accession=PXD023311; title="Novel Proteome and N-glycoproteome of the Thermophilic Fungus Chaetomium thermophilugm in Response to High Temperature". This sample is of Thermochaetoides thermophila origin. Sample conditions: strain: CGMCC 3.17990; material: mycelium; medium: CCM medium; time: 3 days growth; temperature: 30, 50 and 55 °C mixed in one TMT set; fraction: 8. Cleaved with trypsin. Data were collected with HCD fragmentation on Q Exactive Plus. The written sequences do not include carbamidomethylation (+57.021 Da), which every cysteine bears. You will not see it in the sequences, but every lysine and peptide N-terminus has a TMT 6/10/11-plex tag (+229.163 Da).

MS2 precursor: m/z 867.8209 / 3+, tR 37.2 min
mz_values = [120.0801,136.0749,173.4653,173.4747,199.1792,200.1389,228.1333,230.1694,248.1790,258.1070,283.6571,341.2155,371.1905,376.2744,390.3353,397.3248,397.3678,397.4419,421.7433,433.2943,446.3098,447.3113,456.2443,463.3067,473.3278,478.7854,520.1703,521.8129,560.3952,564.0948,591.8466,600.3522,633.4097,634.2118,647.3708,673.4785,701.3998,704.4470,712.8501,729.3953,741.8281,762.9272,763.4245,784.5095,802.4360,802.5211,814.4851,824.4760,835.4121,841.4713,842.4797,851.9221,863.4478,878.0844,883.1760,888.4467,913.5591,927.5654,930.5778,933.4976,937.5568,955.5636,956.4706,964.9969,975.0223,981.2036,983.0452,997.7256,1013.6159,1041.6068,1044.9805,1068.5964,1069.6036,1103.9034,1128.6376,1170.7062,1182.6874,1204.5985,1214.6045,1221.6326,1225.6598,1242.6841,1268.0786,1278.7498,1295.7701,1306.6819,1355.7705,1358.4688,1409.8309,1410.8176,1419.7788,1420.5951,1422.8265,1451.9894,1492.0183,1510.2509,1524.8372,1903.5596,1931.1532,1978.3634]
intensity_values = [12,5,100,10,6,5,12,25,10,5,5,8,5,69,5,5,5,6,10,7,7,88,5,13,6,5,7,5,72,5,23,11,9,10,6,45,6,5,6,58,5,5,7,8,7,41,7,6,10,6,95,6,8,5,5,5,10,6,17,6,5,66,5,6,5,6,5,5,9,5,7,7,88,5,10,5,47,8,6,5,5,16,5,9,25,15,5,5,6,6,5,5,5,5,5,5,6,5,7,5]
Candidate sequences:
1) QLEELLNLLNDM[Oxidation]QELLAK: 0.99
Monoisotopic mass: 2600.4501 Da | Error: -3.5 ppm | Matched intensity: 65% | Cleavages seen: 14 of 17 | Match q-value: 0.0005 | Protein match: t-SNARE coiled-coil homology domain-containing protein (CTHT_0048070, G0SAW9) | Protein positions: 241-258 | Organism: Chaetomium thermophilum | Neutral mass: 2600.441 Da | Stretches of unproven order: Q1-E3, N10-D11
Ions assigned: {"200.14": "int LN-CO", "228.13": "int LN", "230.17": "cleaved tag", "258.11": "int QE", "341.22": "int LLN", "371.19": "int QEL", "376.27": "y1", "447.31": "y2", "456.24": "int LLND", "520.17": "int DM[Oxidation]QE", "560.40": "y3", "600.35": "b3", "673.48": "y4", "701.40": "a4", "729.40": "b4", "784.51": "y5-H2O", "802.52": "y5", "814.49": "a5", "824.48": "b5-H2O", "842.48": "b5", "913.56": "y6-NH3", "927.57": "a6", "930.58": "y6", "937.56": "b6-H2O", "955.56": "b6", "1013.62": "y7-CH4SO", "1041.61": "a7", "1069.60": "b7", "1128.64": "y8-CH4SO", "1182.69": "b8", "1242.68": "y9-CH4SO", "1278.75": "b9-NH3", "1295.77": "b9", "1306.68": "y9", "1355.77": "y10-CH4SO", "1419.78": "y10", "1524.84": "b11"}